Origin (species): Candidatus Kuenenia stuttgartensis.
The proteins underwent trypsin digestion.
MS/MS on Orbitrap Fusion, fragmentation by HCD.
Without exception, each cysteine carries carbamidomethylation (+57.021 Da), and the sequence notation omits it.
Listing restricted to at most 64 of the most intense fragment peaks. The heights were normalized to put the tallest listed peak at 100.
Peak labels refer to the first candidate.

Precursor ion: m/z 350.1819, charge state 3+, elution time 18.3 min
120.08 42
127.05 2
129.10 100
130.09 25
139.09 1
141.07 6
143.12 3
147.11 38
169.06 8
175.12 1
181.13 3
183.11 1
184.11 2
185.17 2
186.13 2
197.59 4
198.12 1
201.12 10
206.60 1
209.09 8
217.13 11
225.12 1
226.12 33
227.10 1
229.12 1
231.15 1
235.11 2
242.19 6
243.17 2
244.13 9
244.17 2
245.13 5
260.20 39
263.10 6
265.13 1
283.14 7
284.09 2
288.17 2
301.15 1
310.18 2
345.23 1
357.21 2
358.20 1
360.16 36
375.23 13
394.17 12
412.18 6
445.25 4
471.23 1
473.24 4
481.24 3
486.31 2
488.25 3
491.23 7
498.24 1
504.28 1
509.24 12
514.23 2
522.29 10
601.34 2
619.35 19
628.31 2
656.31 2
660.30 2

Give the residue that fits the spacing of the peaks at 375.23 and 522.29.
The separation is 147.06, consistent with phenylalanine (F) at residue mass 147.07.

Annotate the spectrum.
147.11: y1 +K; 260.20: y2 +L; 375.23: y3 +D; 522.29: y4 +F; 619.35: y5 +P; 310.18: y5++; 129.10: y1-H2O; 130.09: y1-NH3; 242.19: y2-H2O; 243.17: y2-NH3; 357.21: y3-H2O; 358.20: y3-NH3; 504.28: y4-H2O; 601.34: y5-H2O; 169.06: b2-H2O; 284.09: b3-H2O; 412.18: b4-H2O; 206.60: b4-H2O++; 509.24: b5-H2O; 656.31: b6-H2O; 201.12: int. DL-CO; 217.13: int. PF-CO; 229.12: int. DL; 235.11: int. FD-CO; 244.13: int. DK; 245.13: int. PF; 263.10: int. FD; 301.15: int. GDK; 360.16: int. PFD; 473.24: int. PFDL; 488.25: int. DKPF; 120.08: Imm-F

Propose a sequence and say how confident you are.
EGDKPFDLK
Match confidence: 99%
Also possible: none close

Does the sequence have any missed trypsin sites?
No missed sites.

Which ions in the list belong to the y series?
y1, y2, y3, y4 and y5.

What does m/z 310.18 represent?
You are looking at y5++ at m/z 310.18, which corresponds to the last 5 residues (PFDLK), charge 2+.